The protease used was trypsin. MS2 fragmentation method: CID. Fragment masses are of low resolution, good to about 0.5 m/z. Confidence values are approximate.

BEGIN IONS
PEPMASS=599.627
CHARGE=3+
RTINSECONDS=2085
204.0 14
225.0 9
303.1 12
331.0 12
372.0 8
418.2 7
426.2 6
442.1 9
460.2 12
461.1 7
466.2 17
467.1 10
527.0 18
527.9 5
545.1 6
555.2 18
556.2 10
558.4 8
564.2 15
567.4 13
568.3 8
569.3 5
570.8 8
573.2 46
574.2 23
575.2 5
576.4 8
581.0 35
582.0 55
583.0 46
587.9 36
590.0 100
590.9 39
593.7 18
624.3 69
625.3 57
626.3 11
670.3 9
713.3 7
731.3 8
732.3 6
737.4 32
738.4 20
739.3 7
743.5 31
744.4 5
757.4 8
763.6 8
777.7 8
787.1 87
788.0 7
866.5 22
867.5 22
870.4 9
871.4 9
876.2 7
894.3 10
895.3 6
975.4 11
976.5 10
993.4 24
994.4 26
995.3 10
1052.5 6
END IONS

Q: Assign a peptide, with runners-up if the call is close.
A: SHSSTAVGAELSHNFPR, 0.98

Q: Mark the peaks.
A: y15^2+ at 787.1; y14^2+ at 743.5; precursor-18^3+ at 593.7; b12-18^2+ or y10-18^2+ at 555.2; y10^2+ or b12^2+ at 564.2; b2 at 225.0; y7 at 870.4; y5 or b7 at 670.3; y6 at 757.4; b15^2+ at 763.6; y16^3+ at 570.8; y9-18 at 1052.5

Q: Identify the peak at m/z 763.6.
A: m/z 763.6 represents b15^2+, namely the first 15 residues (SHSSTAVGAELSHNF), charge 2+.